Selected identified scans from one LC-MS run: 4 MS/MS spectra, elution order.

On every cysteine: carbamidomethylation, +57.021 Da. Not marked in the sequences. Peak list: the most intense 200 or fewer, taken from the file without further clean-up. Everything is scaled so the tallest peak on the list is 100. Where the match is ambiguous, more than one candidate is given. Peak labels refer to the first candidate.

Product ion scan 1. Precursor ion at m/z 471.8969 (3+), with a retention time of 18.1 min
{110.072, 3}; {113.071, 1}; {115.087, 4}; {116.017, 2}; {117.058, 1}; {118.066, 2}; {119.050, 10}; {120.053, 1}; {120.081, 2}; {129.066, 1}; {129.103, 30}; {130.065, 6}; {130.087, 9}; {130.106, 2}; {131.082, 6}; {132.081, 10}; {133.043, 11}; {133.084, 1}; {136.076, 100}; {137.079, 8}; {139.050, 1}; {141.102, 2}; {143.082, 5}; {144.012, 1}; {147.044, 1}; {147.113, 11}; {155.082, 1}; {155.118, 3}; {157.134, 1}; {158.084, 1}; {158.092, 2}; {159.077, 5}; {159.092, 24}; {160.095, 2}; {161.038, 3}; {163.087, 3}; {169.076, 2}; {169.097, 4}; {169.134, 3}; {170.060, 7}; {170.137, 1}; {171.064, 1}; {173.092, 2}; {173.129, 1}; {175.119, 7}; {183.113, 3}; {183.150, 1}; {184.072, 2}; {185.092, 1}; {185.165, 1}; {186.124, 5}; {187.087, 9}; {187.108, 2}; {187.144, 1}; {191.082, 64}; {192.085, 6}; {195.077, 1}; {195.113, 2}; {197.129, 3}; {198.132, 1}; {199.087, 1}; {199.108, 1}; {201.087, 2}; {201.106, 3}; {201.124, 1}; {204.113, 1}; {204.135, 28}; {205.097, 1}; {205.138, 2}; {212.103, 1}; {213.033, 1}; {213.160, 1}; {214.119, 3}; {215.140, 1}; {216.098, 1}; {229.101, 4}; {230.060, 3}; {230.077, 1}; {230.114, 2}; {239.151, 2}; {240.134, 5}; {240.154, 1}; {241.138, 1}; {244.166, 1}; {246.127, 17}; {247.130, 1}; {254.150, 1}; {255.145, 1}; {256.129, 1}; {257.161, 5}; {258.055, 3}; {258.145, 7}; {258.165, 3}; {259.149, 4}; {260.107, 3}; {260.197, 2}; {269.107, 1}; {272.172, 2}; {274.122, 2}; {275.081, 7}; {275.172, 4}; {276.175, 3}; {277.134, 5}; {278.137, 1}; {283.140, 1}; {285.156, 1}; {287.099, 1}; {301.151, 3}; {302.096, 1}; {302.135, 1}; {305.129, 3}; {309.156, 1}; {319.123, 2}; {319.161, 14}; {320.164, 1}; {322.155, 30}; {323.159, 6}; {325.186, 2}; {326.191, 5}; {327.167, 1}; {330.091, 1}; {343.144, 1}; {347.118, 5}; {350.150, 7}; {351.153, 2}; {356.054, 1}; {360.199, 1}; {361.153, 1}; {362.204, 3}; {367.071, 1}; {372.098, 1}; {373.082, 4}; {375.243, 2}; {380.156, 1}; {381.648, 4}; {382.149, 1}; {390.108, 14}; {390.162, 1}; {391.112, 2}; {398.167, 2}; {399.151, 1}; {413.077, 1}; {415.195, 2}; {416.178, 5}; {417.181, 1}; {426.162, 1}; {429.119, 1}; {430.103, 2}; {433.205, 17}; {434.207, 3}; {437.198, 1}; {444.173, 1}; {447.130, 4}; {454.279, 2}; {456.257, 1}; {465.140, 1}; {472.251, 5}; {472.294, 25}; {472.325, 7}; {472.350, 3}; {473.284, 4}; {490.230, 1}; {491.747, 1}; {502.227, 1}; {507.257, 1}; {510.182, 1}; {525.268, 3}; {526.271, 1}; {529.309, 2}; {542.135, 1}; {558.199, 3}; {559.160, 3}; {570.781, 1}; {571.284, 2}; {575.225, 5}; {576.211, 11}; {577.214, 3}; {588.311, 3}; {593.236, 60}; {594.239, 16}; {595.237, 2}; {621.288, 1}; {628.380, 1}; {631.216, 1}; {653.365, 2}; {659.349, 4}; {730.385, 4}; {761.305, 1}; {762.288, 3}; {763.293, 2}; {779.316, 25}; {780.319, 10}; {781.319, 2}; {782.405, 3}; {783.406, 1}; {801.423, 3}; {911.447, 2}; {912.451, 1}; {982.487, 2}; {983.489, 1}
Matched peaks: y1 +K = 147.113, y2 +Q = 275.172, y3 +S = 362.204, y4 +Y = 525.268, y5 +K = 653.365, y6 +E = 782.405, y7 +E = 911.447, y8 +A = 982.487, y8++ = 491.747, y10++ +SA = 570.781, b2 +CL = 274.122, b3 +S = 361.153, y1-H2O = 129.103, y1-NH3 = 130.087, y2-H2O = 257.161, y2-NH3 = 258.145, y3-NH3++ = 173.092, y4-H2O = 507.257, b3-H2O = 343.144, a1 = 133.043, a2 = 246.127, int(SAA-H2O) = 212.103, int(SAA) = 230.114, imm. Y = 136.076, y1-H2O M+1 = 130.106, imm. Y M+1 = 137.079, a2 M+1 = 247.130, y4 M+1 = 526.271, y10++ M+1 = 571.284, y6 M+1 = 783.406, y7 M+1 = 912.451, y8 M+1 = 983.489
Peptide: CLSAAEEKYSQK
Match confidence: 99%
Observed mass: 1412.669 Da
Further peaks fit a co-eluting peptide: YWCNDGK, 2+, precursor 471.69. Ions: y2 = 204.135, y3 = 319.161, b2 = 350.150, y4 = 433.205, b3 = 510.182, y5 = 593.236, y6 = 779.316

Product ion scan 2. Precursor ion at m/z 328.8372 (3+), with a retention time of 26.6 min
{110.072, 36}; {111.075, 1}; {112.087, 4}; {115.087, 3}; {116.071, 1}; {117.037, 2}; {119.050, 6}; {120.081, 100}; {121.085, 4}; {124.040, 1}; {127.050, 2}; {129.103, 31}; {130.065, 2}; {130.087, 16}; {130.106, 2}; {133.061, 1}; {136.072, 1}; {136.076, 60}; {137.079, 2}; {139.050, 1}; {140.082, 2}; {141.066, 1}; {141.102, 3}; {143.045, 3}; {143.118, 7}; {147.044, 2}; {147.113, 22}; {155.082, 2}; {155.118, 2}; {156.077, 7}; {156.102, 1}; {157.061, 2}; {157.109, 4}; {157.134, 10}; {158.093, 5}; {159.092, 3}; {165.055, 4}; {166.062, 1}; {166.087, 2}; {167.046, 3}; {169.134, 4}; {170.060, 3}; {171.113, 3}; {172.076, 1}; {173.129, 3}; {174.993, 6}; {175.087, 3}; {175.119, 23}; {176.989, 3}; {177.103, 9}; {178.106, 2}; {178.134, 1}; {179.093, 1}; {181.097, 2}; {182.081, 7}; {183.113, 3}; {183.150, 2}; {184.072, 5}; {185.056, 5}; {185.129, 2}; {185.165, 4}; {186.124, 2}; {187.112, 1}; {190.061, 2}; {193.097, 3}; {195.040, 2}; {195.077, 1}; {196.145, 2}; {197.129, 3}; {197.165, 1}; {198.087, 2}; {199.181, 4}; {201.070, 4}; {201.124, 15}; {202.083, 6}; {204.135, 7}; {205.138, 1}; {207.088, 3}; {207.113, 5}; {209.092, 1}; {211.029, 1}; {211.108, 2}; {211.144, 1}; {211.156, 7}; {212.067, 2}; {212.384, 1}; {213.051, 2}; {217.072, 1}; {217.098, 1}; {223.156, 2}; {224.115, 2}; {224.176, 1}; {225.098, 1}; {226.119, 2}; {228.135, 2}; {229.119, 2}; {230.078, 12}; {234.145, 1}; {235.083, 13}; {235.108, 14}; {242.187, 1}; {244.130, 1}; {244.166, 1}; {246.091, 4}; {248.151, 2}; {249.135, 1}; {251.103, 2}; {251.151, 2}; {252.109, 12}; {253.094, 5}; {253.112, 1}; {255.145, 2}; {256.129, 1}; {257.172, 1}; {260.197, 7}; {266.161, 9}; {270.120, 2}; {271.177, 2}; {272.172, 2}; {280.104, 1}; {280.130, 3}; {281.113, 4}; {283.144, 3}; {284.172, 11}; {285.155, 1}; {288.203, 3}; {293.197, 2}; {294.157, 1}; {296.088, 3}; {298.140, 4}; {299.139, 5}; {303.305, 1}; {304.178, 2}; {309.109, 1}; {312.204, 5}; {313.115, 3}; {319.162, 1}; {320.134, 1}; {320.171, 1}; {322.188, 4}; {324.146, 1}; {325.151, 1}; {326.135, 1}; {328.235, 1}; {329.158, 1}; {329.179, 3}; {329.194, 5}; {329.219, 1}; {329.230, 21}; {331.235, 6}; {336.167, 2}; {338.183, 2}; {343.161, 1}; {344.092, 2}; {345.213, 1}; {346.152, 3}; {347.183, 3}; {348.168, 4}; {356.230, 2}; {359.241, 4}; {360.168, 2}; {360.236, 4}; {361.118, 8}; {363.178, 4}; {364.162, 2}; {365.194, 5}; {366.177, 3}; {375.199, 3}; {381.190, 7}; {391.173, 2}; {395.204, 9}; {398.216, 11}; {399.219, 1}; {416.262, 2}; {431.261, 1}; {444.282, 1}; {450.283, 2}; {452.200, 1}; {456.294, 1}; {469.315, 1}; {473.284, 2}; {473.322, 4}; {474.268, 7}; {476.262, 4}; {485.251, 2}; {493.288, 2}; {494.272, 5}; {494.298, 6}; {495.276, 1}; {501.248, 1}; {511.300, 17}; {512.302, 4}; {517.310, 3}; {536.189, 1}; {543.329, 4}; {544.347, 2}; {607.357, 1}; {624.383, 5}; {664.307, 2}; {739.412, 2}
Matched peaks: y1 +K = 147.113, y2 +H = 284.172, y3 +N = 398.216, y4 +L = 511.300, y5 +I = 624.383, y6 +D = 739.412, y7+++ +N = 285.155, b2 +MN = 246.091, b3 +D = 361.118, y1-H2O = 129.103, y1-NH3 = 130.087, y2-H2O = 266.161, y3-NH3 = 381.190, y4-H2O = 493.288, y4-NH3 = 494.272, y5-NH3 = 607.357, b3-NH3 = 344.092, imm. H = 110.072, imm. H M+1 = 111.075, y1-H2O M+1 = 130.106, y3 M+1 = 399.219, y4-NH3 M+1 = 495.276, y4 M+1 = 512.302
Peptide: MNDILNHK
Match confidence: 99%
Species: Mus musculus
Observed mass: 983.490 Da

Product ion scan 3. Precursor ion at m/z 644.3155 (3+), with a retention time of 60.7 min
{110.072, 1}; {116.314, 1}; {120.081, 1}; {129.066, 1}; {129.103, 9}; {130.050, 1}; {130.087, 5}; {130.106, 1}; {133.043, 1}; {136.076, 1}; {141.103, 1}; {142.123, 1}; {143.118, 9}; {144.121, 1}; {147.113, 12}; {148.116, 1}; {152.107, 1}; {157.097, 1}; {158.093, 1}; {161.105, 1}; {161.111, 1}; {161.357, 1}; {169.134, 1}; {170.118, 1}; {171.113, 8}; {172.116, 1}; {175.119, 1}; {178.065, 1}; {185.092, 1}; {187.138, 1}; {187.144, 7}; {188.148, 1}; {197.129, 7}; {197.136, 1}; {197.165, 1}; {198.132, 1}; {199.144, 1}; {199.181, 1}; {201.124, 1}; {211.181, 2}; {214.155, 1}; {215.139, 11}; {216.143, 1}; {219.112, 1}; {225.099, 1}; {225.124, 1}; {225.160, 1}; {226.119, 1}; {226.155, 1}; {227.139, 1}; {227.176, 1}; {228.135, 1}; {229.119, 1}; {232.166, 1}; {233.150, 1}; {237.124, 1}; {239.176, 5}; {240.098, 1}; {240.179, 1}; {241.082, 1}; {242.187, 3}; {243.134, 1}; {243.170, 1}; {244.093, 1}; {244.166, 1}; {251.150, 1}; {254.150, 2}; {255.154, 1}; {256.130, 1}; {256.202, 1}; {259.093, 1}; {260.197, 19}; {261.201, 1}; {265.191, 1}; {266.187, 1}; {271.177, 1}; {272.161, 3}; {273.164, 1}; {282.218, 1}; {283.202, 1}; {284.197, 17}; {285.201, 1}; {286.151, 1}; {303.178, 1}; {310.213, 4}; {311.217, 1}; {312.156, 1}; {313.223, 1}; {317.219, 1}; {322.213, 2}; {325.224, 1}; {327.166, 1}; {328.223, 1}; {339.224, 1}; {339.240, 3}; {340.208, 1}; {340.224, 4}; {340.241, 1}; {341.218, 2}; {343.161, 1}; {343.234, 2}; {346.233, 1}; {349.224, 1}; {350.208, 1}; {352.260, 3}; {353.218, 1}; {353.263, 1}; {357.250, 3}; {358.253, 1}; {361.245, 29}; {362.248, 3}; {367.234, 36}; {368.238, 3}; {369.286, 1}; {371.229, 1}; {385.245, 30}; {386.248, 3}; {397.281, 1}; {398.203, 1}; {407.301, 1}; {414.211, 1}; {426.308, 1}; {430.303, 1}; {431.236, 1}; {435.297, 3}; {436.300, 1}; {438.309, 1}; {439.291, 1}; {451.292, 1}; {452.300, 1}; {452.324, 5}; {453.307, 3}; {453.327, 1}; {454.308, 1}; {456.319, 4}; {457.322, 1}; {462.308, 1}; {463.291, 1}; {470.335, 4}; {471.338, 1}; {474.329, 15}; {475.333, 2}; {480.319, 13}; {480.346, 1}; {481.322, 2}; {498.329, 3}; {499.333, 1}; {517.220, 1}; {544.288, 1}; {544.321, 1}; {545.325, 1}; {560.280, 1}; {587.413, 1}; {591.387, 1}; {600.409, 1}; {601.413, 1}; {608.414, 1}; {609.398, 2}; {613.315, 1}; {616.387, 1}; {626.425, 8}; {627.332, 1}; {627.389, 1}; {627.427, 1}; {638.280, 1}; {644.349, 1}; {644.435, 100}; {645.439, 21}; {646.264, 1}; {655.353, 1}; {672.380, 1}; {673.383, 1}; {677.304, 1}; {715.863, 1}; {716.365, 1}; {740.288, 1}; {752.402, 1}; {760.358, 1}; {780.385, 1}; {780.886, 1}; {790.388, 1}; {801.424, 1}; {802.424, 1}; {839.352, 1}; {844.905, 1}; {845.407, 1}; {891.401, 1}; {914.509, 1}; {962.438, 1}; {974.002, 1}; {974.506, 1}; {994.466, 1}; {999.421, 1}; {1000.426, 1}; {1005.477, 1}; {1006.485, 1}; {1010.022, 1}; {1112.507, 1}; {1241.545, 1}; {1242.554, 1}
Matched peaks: y1 +R = 175.119, y2 +Q = 303.178, y3 +Q = 431.236, y4 +L = 544.321, y5 +Q = 672.380, y6 +E = 801.424, y7 +L = 914.509, y11++ = 715.863, y12++ +E = 780.385, y13++ +E = 844.905, b2 +EL = 243.134, y1-NH3 = 158.093, y2-NH3 = 286.151, y3-NH3 = 414.211, y5-NH3 = 655.353, y10-NH3++ = 627.332, b2-H2O = 225.124, b8-H2O = 999.421, b9-H2O = 1112.507, b10-H2O = 1241.545, a2 = 215.139, imm. C(cam) = 133.043, a2 M+1 = 216.143, y4 M+1 = 545.325, y5 M+1 = 673.383, y11++ M+1 = 716.365, y6 M+1 = 802.424, b8-H2O M+1 = 1000.426
Peptide: ELEECRAELEQLQQR
Match confidence: 90%
Species: Mus musculus
Observed mass: 1929.925 Da

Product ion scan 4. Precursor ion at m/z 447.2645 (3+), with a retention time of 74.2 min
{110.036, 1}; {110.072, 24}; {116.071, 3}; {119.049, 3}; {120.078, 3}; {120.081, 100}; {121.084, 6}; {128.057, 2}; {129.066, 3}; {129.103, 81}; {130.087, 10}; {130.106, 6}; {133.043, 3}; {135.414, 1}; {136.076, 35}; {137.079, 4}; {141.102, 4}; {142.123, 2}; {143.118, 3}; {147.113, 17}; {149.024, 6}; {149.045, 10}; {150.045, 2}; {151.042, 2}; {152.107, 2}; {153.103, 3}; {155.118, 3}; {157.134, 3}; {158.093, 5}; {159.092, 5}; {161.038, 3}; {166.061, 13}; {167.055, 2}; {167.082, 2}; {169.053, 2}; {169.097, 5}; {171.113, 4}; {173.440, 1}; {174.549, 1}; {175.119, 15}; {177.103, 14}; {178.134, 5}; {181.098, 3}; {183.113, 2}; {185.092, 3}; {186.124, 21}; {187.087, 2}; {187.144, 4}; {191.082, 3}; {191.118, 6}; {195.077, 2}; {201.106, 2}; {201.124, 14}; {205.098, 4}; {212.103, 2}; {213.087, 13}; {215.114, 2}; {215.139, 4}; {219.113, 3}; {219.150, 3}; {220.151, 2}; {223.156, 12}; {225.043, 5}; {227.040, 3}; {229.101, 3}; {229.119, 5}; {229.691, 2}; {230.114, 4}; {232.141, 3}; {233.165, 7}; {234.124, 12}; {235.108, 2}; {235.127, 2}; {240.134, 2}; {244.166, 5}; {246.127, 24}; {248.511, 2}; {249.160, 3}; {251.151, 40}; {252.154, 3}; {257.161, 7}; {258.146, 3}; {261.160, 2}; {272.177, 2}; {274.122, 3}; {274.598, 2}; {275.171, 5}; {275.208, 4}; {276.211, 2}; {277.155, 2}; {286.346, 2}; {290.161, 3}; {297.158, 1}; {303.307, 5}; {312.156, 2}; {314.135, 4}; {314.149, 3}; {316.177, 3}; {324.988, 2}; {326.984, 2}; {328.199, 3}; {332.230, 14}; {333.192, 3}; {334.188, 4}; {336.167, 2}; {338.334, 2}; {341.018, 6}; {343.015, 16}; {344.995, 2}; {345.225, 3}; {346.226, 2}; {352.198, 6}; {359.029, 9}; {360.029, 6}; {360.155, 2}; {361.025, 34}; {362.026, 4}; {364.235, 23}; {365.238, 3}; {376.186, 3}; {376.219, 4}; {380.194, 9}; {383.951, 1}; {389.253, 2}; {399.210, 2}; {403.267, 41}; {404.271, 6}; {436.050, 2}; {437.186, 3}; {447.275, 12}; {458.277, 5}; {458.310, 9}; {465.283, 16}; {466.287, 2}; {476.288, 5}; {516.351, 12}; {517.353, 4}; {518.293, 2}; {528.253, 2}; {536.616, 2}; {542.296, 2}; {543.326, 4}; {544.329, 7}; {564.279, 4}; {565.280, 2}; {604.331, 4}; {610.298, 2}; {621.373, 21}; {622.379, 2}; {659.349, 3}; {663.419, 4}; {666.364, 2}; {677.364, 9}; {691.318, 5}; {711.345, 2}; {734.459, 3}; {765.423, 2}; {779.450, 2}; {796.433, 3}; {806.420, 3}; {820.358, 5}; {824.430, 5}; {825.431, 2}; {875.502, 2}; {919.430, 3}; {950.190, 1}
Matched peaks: y1 +K = 147.113, y2 +K = 275.208, y3 +G = 332.230, y4 +A = 403.267, y5 +L = 516.351, y6 +F = 663.419, y8 +PD = 875.502, b2 +IH = 251.151, b3 +L = 364.235, b4 +T = 465.283, b6 +PD = 677.364, b7 +F = 824.430, y1-H2O = 129.103, y1-NH3 = 130.087, b5-H2O = 544.329, b6-H2O = 659.349, b7-H2O = 806.420, a2 = 223.156, a7 = 796.433, int(AGK) = 257.161, int(TPD) = 314.135, int(HLT-H2O) = 334.188, int(HLT) = 352.198, int(PDF) = 360.155, int(DFL) = 376.186, imm. H = 110.072, imm. F = 120.081, imm. F M+1 = 121.084, y1-H2O M+1 = 130.106, b2 M+1 = 252.154, y2 M+1 = 276.211, b3 M+1 = 365.238, y4 M+1 = 404.271, b4 M+1 = 466.287, y5 M+1 = 517.353, b7 M+1 = 825.431
Peptide: IHLTPDFLAGKK
Match confidence: 99%
Species: Mus musculus
Observed mass: 1338.772 Da

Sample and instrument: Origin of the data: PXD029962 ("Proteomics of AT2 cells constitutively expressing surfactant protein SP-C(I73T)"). The origin of the sample is Mus musculus. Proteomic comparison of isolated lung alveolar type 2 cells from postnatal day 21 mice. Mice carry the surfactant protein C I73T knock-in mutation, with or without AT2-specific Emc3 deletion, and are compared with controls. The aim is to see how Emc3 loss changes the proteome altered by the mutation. Conditions of this sample: strain: C57BL/6J; material: isolated lung alveolar type 2 cells; genotype: Sftpc I73T knock-in (I73T/CreERT). Proteolytic enzyme: trypsin. Note that the data were acquired on Q Exactive HF with HCD fragmentation.